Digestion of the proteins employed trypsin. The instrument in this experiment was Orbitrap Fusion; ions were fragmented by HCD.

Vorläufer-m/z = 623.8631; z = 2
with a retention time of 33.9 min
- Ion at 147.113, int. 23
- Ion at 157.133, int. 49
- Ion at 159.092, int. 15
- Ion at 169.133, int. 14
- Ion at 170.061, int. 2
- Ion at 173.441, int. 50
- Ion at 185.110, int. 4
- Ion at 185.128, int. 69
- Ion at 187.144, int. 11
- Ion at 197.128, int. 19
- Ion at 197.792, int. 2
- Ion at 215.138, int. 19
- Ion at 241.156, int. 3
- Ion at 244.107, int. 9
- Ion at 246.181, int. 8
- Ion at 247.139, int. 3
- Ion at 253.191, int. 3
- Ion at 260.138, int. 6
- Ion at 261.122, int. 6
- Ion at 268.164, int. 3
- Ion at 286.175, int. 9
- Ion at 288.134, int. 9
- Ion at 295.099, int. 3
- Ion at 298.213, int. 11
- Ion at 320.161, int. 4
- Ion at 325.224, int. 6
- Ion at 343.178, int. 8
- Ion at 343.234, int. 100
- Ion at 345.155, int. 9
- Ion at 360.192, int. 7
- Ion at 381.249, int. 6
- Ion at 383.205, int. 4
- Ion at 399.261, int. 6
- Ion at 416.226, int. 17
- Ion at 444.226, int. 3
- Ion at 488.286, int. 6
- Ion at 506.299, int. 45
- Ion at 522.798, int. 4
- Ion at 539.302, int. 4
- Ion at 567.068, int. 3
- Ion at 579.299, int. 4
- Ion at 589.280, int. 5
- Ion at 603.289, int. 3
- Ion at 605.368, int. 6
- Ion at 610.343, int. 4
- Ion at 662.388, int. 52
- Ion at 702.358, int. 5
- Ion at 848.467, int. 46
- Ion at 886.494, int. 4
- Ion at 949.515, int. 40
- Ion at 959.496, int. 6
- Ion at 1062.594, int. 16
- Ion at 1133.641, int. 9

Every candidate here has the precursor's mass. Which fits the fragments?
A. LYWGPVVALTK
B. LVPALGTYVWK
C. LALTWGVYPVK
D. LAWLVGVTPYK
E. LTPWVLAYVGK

Candidate C. Series b and y, matched ions: 3 for A, 3 for B, 13 for C, 4 for D and 3 for E.

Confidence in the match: high, 99%
Identified fragments: y1 = 147.113 | a2 = 157.133 | imm. W = 159.092 | int PV-CO = 169.133 | b2 = 185.128 | int LT-CO = 187.144 | int PV = 197.128 | int LT = 215.138 | int WG = 244.107 | y2 = 246.181 | int TW-CO = 260.138 | int YP = 261.122 | int ALT-H2O = 268.164 | int ALT = 286.175 | int TW = 288.134 | b3 = 298.213 | int GVY = 320.161 | y3-H2O = 325.224 | int WGV = 343.178 | y3 = 343.234 | int TWG = 345.155 | int VYP = 360.192 | b4-H2O = 381.249 | b4 = 399.261 | y7-NH3²⁺ = 416.226 | int TWGV = 444.226 | y4-H2O = 488.286 | y4 = 506.299 | y9-H2O²⁺ = 522.798 | y5 = 605.368 | y6 = 662.388 | y7 = 848.467 | y8 = 949.515 | y9 = 1062.594 | y10 = 1133.641